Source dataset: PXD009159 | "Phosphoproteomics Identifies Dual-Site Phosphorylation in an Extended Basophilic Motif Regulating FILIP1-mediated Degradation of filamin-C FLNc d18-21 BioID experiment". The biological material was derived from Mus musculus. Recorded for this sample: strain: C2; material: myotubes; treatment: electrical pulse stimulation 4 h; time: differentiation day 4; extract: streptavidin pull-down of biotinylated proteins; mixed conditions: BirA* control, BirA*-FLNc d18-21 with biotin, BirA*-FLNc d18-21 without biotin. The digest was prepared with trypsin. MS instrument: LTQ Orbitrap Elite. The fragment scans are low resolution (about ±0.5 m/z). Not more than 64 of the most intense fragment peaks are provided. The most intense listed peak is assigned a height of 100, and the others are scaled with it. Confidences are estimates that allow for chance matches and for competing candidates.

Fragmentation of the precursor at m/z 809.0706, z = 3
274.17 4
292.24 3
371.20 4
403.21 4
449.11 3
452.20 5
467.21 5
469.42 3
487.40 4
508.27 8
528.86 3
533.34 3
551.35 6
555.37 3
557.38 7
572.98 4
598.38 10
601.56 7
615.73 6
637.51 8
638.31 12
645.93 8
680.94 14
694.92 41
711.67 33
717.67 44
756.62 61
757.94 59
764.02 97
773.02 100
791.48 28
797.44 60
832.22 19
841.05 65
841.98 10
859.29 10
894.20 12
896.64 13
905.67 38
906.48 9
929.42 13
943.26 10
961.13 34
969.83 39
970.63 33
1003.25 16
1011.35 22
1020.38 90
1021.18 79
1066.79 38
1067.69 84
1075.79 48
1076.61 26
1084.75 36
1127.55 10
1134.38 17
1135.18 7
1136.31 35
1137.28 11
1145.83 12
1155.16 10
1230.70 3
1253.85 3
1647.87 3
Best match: GTVQTEEK[Label:13C(6)15N(2)]PR[Label:13C(6)15N(4)]EDSQLASMQHK[Label:13C(6)15N(2)] (prob. 0.99)
Mods: a heavy SILAC label on K8, a heavy SILAC label on R10 and a heavy SILAC label on K21
Calculated mass: 2424.1914 Da
Mass error: -0.6 ppm
Share of listed intensity explained: 53%
Bonds covered: 15 of 20
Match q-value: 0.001
From protein: Microtubule-associated protein 4 (Map4, P27546)
Measured neutral mass: 2424.190 Da
Order not fixed by the main ion series: G1-T2, P9-E11, S13-L15
Interpreted peaks: y2+ (292.24) | y4+ (551.35) | y5+ (638.31) | y13++ (773.02) | y14++ (841.05) | y15++ (905.67) | y16++ (969.83) | y17++ (1020.38) | y17+++ (680.94) | y18++ (1084.75) | y19++ (1134.38) | y19+++ (756.62) | b5+ (487.40) | b11++ (637.51) | b12++ (694.92) | b15++ (859.29) | b18++ (1003.25) | b19++ (1067.69) | b20++ (1136.31) | b20+++ (757.94) | y2-H2O+ (274.17) | y3-NH3+ (403.21) | y4-H2O+ (533.34) | y14-H2O++ (832.22) | y15-H2O++ (896.64) | b5-H2O+ (469.42) | b17-NH3++ or b17-H2O++ (929.42)